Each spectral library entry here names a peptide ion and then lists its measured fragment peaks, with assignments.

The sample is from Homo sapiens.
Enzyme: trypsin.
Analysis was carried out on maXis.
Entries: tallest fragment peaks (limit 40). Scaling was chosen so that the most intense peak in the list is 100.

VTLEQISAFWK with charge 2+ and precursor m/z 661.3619
297.208 21
333.194 18 = y2
341.214 18
370.171 15
415.267 15
428.250 15
431.245 19
454.235 15
472.198 14
480.258 27 = y3
484.275 15 = internal LEQI
494.253 16
553.308 18 = b5-H2O
561.306 14 = y9²⁺
570.305 13
576.316 29
600.787 14
638.326 74 = y5
678.397 22
683.869 14
689.340 17
711.369 16
751.420 65 = y6
760.433 15
855.418 18
862.457 27 = y7-NH3
879.472 20 = y7
880.479 48
990.508 24 = y8-H2O
1008.510 100 = y8
1035.514 14
1050.566 21
1104.606 13
1121.605 97 = y9
1123.613 17
1131.590 18
1133.608 24
1216.528 21
1320.612 85
1323.654 31
Assignment confidence: 99%

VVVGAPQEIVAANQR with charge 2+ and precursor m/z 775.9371
327.205 11 = internal VVGA
355.233 3 = b4
381.250 2
398.277 6 = a5
417.221 4 = y3
426.271 7 = b5
468.247 2 = internal PQEI
488.258 6 = y4
554.303 2 = y10-H2O²⁺
554.788 5 = y10-NH3²⁺
559.295 12 = y5
564.307 2
567.327 1
579.292 2
638.341 1
652.374 1
658.360 11 = y6
695.376 2
737.294 1
760.827 1
767.858 1
771.445 5 = y7
778.384 2
894.520 1
900.486 5 = y8
901.502 1
938.517 2
1014.587 2
1028.556 1 = y9
1108.570 2 = y10-NH3
1125.602 100 = y10
1196.643 9 = y11
1253.662 11 = y12
1335.691 2 = y13-NH3
1352.736 23 = y13
1355.721 1
1536.714 1
1550.649 4
1551.786 7
1553.634 5
Assignment confidence: 99%